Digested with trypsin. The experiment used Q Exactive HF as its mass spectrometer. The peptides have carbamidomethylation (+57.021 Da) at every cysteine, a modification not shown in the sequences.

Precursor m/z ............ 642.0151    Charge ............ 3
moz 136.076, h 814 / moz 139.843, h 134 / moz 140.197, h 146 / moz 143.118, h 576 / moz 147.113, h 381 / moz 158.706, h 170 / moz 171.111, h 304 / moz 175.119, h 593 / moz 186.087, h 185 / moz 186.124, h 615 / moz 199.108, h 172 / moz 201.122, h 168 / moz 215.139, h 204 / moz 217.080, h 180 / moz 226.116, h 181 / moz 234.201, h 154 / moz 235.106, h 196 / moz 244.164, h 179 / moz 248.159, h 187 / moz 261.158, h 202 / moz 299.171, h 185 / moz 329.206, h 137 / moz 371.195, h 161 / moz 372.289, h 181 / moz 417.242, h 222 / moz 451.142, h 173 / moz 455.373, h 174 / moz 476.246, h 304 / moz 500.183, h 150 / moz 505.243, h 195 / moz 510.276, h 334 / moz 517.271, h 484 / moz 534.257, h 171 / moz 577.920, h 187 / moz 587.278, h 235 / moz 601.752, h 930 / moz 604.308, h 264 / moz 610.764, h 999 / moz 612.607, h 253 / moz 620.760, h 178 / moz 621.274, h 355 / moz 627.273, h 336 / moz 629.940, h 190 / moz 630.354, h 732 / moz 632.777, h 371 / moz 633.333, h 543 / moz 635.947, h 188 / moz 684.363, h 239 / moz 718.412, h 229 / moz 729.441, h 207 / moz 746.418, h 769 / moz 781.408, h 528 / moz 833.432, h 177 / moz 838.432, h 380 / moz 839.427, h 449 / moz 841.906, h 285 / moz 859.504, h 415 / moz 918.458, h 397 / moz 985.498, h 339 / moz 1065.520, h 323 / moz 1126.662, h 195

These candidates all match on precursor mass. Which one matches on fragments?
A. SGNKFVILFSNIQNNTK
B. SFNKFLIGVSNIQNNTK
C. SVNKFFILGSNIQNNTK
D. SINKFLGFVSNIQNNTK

A fits best. For the b and y ions, the match counts are 10 for A, 6 for B, 5 for C and 6 for D.

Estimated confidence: very high, 99%
Interpreted peaks: y1 = 147.113 | y2 = 248.159 | y4 = 476.246 | b5 = 534.257 | y5-NH3 = 587.278 | y5 = 604.308 | b6 = 633.333 | b7 = 746.418 | b8 = 859.504 | y8 = 918.458 | y9 = 1065.520
Apparently also in the isolation window: NVGSFSESEFGPTFTSTK, charge 3, m/z 641.30; its peaks: b5 = 505.243 | y7 = 781.408 | y8 = 838.432 | y9 = 985.498